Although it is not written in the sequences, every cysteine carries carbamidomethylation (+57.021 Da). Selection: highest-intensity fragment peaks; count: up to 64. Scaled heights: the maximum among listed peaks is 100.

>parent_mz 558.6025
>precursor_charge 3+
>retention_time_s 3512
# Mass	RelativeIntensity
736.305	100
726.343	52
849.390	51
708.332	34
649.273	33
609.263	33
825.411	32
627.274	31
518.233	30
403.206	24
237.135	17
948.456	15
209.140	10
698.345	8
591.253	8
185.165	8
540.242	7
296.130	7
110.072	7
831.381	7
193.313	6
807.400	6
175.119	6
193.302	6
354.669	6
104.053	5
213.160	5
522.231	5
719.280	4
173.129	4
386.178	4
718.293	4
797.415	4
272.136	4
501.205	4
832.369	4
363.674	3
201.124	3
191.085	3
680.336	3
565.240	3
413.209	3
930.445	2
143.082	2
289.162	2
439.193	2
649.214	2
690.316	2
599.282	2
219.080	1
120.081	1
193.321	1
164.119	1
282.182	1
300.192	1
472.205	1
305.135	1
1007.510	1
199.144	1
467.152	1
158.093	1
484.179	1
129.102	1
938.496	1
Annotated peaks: {"y6": 736.305, "b7": 726.343, "y7": 849.390, "b7-H2O": 708.332, "y5": 649.273, "b6-H2O": 609.263, "b8": 825.411, "b6": 627.274, "y4": 518.233, "y3": 403.206, "b2": 237.135, "y8": 948.456, "a2": 209.140, "a7": 698.345, "VL-CO internal": 185.165, "b5": 540.242, "imm H": 110.072, "y7-H2O": 831.381, "b8-H2O": 807.400, "y1": 175.119, "b7-H2O++": 354.669, "imm M": 104.053, "VL internal": 213.160, "b5-H2O": 522.231, "y6-NH3": 719.280, "LS-CO internal": 173.129, "y3-NH3": 386.178, "y6-H2O": 718.293, "a8": 797.415, "y2-NH3": 272.136, "y4-NH3": 501.205, "y7-NH3": 832.369, "b7++": 363.674, "LS internal": 201.124, "SM-CO internal": 191.085, "b8++": 413.209, "y8-H2O": 930.445, "y2": 289.162, "b4": 439.193, "a6": 599.282, "SM internal": 219.080, "VLS-H2O internal": 282.182, "VLS internal": 300.192, "b6-H2O++": 305.135, "b10-H2O": 1007.510, "VV internal": 199.144, "y1-NH3": 158.093, "b9": 938.496}
Rank 1: HVSDTSVVLSMDNNR
ID confidence: firm
Chemical formula: C67H112N22O26S | Error: +1.1 ppm | Bonds covered: 12 of 14 | Precursor neutral mass: 1672.786 Da | Order taken from the database: H1-V2, S3-D4

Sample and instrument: In terms of species, the sample is from Homo sapiens. Sample conditions: material: saliva; clinical group: healthy; fraction: 3. Fragmentation method: HCD.